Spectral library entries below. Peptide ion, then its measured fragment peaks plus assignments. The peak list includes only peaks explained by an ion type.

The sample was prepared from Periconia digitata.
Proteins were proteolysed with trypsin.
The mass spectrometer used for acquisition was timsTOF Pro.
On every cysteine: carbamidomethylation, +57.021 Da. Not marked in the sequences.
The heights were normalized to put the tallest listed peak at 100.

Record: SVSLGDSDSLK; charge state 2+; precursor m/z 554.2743
347.229 1 y3+
369.206 2 b4-H2O+
452.219 2 y9-H2O++
501.752 1 y10-H2O++
541.253 4 b6-H2O+
549.286 3 y5+
664.308 7 y6+
721.332 66 y7+
834.413 28 y8+
903.440 1 y9-H2O+
921.445 100 y9+
ID confidence: 0.99

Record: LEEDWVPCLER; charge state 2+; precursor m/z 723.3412
487.202 2 b4+
673.273 10 b5+
674.324 100 y5+
754.341 3 b6-H2O+
772.347 14 b6+
773.389 27 y6+
959.472 17 y7+
1074.497 12 y8+
1203.546 13 y9+
1445.659 77 precursor+
ID confidence: 0.99